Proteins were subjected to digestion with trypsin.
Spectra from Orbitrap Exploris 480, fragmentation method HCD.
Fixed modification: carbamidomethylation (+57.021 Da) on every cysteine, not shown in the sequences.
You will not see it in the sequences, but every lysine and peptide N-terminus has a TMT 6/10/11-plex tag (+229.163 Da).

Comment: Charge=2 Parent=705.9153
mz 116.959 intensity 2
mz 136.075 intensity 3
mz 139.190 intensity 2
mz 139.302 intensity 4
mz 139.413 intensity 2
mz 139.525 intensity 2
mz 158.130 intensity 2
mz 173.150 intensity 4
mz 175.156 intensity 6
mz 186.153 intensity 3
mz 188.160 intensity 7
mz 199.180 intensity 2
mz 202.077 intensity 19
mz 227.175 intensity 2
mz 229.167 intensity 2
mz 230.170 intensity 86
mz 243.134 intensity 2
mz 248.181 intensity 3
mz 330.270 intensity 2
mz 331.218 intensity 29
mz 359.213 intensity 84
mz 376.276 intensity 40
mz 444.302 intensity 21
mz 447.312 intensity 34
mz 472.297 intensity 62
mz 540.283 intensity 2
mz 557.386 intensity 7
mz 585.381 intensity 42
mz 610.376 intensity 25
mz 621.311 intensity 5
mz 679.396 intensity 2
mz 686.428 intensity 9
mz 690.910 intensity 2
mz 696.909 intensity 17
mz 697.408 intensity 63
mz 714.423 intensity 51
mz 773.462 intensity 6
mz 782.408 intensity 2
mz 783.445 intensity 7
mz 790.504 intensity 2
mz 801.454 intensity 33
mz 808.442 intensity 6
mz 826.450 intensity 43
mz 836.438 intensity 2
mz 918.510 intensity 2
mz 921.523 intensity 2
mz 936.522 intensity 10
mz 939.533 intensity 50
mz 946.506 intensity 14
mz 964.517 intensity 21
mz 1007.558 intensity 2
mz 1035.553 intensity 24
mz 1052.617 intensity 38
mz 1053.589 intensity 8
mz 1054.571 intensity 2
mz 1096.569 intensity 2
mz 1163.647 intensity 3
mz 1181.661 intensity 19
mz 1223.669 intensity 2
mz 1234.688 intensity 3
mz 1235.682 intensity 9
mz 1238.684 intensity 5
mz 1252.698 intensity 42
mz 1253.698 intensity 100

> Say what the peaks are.
376.28 y1+ +K | 447.31 y2+ +A | 610.38 y3+ +Y | 697.41 y4+ +S | 826.45 y5+ +E | 939.53 y6+ +L | 1052.62 y7+ +I | 359.21 b1+ +E | 472.30 b2+ +I | 585.38 b3+ +L | 714.42 b4+ +E | 801.45 b5+ +S | 964.52 b6+ +Y | 1035.55 b7+ +A | 679.40 y4-H2O+ | 808.44 y5-H2O+ | 921.52 y6-H2O+ | 783.45 b5-H2O+ | 946.51 b6-H2O+ | 331.22 a1+ | 444.30 a2+ | 557.39 a3+ | 686.43 a4+ | 773.46 a5+ | 936.52 a6+ | 1007.56 a7+ | 696.91 parent-H2O++ | 199.18 int(IL-CO) | 227.18 int(IL) | 243.13 int(LE) | 136.08 Imm-Y | 230.17 cleaved tag

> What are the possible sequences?
EILESYAK
Chance of being right: 99%

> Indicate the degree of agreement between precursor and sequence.
Calculated m/z 705.9159 implies an error of -0.8 ppm.

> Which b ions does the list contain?
b1, b2, b3, b4, b5, b6 and b7.

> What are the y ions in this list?
y1, y2, y3, y4, y5, y6 and y7.

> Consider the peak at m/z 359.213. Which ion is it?
m/z 359.213: b1+, the first residue (E), charge 1+.